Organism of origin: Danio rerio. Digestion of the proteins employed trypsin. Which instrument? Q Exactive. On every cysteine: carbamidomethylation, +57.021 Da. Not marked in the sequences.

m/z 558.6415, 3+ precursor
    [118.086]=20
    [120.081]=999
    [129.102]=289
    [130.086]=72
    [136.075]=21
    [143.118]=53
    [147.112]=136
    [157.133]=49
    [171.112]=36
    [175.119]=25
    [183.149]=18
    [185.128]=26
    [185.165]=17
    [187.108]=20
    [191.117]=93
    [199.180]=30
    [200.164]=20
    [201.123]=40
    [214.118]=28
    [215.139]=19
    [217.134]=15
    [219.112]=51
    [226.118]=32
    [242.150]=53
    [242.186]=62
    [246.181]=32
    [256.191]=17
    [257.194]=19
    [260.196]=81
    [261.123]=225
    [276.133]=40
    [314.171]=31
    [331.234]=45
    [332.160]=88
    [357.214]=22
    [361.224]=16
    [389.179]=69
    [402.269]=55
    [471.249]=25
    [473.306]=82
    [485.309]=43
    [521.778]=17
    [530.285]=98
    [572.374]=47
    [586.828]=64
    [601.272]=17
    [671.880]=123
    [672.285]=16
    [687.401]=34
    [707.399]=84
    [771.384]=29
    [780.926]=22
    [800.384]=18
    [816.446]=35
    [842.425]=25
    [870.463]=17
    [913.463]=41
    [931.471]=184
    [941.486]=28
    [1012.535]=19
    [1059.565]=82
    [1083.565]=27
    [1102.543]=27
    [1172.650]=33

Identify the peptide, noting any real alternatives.
(+42.01)-AFAGILKDEDVAAALK, 0.99

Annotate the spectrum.
147.112 y1+ | 260.196 y2+ | 331.234 y3+ | 402.269 y4+ | 473.306 y5+ | 572.374 y6+ | 687.401 y7+ | 816.446 y8+ | 931.471 y9+ | 1059.565 y10+ | 530.285 y10++ | 1172.650 y11+ | 586.828 y11++ | 671.880 y13++ | 707.399 y14++ | 780.926 y15++ | 261.123 b2+ | 332.160 b3+ | 389.179 b4+ | 1102.543 b10+ | 129.102 y1-H2O+ | 130.086 y1-NH3+ | 242.186 y2-H2O+ | 913.463 y9-H2O+ | 521.778 y10-NH3++ | 143.118 internal GI-CO | 157.133 internal AL-CO | 171.112 internal GI | 185.128 internal AL | 191.117 internal FA-CO | 214.118 internal AAA | 219.112 internal FA | 242.150 internal AGI | 276.133 internal FAG | 357.214 internal LKD | 120.081 F immonium